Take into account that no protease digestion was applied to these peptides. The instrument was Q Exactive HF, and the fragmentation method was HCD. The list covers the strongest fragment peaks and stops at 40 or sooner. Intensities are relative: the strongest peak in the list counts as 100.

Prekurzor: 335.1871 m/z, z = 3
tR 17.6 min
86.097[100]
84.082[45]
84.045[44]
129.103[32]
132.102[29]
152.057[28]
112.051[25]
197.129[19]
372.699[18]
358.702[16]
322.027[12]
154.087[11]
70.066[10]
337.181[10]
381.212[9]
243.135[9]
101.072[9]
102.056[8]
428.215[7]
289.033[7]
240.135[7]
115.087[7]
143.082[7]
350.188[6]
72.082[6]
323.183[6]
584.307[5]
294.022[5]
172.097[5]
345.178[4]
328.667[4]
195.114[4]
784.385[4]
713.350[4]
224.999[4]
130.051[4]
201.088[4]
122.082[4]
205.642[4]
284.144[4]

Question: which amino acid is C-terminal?
The residue is leucine or isoleucine (L/I).

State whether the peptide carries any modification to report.
No reportable modification.

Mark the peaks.
132.102: y1 +L; 345.178: b3 +KES; 337.181: b6++ +KEA; 372.699: b7++ +A; 243.135: y2-NH3; 240.135: b2-H2O; 584.307: b5-H2O; 328.667: b6-NH3++; 428.215: b8-NH3++; 84.045: imm(E-H2O); 84.082: imm(K-NH3); 86.097: imm(L/I); 101.072: imm(Q); 102.056: imm(E)

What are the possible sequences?
  KESKEAAQL (prob. 0.99)

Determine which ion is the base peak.
What appears at m/z 86.097 is imm(L/I), namely the immonium ion of leucine or isoleucine.

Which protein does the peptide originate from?
AP-1 complex subunit gamma-like 2 (AP1G2, O75843), residues 600 to 608.

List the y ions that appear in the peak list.
y1.

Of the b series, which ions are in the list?
b3, b6 and b7.